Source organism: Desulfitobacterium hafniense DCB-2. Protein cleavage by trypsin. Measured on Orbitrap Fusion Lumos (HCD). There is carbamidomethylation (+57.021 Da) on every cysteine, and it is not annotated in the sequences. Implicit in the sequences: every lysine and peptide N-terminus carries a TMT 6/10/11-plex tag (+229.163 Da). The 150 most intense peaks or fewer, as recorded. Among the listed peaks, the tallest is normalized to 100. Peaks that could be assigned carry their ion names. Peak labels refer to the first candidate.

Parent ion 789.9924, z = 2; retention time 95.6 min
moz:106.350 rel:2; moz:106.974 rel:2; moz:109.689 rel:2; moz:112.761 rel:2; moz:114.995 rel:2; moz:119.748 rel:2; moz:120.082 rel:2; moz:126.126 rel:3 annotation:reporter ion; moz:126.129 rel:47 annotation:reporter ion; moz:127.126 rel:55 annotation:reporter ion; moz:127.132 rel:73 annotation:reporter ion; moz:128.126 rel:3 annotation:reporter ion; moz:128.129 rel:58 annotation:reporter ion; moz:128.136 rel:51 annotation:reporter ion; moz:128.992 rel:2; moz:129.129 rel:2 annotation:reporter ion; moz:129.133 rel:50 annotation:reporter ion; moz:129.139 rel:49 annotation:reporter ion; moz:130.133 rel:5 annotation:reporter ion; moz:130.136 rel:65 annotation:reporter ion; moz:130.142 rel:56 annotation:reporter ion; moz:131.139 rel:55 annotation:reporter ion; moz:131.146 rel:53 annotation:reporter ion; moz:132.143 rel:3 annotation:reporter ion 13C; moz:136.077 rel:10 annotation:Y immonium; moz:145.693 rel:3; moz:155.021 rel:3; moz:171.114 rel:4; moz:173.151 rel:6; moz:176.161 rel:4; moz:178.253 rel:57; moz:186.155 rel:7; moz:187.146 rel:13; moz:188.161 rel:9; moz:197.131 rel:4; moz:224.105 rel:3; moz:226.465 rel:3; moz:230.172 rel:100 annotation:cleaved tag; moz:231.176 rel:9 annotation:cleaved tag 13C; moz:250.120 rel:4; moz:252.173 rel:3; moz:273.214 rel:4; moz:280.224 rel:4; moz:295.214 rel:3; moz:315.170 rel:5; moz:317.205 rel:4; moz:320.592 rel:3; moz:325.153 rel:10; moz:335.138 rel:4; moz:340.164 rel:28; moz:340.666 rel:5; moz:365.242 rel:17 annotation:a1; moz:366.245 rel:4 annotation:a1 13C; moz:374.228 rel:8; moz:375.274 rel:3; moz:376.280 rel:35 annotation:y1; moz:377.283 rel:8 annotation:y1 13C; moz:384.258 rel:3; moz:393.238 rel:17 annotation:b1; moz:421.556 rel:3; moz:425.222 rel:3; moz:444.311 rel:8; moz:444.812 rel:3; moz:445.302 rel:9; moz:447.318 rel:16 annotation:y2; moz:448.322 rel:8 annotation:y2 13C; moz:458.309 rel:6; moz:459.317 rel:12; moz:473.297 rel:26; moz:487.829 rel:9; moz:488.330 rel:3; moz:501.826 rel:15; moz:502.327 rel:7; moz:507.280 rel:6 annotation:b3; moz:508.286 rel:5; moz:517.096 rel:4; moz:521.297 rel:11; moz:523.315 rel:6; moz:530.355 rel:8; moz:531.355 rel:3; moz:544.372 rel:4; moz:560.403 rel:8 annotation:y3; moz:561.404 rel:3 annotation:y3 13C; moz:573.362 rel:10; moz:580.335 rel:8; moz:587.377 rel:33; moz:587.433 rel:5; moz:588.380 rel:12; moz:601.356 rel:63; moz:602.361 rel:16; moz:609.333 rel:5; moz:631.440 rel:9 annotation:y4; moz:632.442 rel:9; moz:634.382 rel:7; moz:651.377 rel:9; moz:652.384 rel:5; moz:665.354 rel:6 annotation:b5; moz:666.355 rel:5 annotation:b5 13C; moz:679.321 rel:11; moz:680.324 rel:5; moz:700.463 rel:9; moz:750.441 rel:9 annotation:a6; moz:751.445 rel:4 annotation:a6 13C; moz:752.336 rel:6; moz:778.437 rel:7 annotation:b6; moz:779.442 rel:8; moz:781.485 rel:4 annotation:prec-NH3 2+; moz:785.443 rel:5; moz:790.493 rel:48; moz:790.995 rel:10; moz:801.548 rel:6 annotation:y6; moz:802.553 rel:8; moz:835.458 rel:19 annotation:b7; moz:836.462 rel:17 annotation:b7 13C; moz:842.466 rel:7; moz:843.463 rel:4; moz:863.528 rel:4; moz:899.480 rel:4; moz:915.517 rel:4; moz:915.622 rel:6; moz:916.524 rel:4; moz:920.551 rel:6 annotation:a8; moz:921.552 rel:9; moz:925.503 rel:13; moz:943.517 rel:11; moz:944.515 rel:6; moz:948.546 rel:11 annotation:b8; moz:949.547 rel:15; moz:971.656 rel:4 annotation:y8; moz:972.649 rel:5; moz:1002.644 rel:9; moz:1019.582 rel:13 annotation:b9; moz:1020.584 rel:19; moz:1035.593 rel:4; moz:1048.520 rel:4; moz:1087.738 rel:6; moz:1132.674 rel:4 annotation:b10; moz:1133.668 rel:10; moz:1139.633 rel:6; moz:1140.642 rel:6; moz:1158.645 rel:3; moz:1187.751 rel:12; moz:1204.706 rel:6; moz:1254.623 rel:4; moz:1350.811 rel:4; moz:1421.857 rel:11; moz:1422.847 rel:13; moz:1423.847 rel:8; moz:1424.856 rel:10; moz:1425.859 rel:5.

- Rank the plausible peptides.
  YGGTGLGLALAK
How sure: firm, 99%

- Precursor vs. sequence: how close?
  Theoretical m/z 789.9846; mass error +9.9 ppm.

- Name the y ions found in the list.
  y1, y2, y3, y4, y6 and y8.

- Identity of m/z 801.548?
  Identity of m/z 801.548: y6 - the last 6 residues (GLALAK), charge 1+.

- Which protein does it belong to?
  Circadian input-output histidine kinase CikA (Dhaf_1284, B8G222), residues 508 to 519.